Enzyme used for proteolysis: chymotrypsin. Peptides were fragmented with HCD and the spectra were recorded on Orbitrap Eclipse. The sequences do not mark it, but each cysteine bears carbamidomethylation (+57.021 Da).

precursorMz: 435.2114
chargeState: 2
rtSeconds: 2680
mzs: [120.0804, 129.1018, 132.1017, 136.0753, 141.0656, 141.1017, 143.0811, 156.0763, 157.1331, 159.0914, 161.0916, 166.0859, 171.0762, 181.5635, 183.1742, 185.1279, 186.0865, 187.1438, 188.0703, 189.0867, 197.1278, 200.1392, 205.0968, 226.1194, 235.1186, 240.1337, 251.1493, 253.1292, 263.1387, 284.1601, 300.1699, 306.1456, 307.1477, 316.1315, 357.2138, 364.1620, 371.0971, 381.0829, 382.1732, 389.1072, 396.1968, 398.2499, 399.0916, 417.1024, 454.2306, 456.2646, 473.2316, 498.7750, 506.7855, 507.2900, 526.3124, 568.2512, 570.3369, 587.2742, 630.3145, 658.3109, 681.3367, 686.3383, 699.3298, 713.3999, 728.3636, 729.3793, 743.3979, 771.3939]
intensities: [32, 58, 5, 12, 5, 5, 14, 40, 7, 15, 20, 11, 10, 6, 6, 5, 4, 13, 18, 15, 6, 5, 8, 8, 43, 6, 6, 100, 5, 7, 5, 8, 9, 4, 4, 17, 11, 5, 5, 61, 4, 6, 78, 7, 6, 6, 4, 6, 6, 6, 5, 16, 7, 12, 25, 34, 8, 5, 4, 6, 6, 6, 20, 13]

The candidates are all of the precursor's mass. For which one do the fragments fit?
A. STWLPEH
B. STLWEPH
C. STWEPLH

B = STLWEPH. b and y ions matched: 4 for A, 6 for B and 3 for C.

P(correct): 99%
Marked peaks: 156.0763 = y1; 159.0914 = imm. W; 161.0916 = a2; 171.0762 = b2-H2O; 189.0867 = b2; 235.1186 = y2-H2O; 253.1292 = y2; 284.1601 = b3-H2O; 364.1620 = y3-H2O; 382.1732 = y3; 568.2512 = y4; 681.3367 = y5